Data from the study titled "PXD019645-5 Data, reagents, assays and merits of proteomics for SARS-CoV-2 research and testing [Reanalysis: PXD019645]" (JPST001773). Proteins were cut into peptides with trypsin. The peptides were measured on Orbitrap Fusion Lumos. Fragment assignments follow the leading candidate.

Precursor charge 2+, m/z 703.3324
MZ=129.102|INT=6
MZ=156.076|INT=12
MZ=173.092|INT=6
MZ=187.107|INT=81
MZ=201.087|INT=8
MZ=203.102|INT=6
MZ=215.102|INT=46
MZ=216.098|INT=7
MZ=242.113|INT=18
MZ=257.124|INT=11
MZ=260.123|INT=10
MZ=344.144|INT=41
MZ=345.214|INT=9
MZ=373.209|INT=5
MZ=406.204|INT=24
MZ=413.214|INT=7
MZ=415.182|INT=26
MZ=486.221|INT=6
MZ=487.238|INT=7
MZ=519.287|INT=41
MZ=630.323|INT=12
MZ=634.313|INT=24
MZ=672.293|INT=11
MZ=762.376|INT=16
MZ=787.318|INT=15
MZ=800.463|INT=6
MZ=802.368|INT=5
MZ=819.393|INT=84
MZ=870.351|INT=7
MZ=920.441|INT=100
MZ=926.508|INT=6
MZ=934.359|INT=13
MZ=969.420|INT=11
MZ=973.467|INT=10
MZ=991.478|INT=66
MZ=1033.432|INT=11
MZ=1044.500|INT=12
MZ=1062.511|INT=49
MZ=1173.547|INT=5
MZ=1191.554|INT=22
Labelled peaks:
mz,ion
406.204,y4
519.287,y5 +L
634.313,y6 +D
762.376,y7 +Q
819.393,y8 +G
920.441,y9 +T
991.478,y10 +A
1062.511,y11 +A
1191.554,y12 +E
215.102,b2 +DV
344.144,b3 +E
415.182,b4 +A
486.221,b5 +A
802.368,y8-NH3
973.467,y10-H2O
487.238,y10-H2O++
1044.500,y11-H2O
1173.547,y12-H2O
870.351,b9-NH3
187.107,a2
173.092,internal AT
201.087,internal EA
Top hit: DVEAATGQDLGSSR (near certain)
Modified residues: none
Elemental formula: C55H92N18O25
Calculated monoisotopic mass: 1404.6481 Da
Explained intensity: 80%
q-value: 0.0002
Measured neutral mass: 1404.650 Da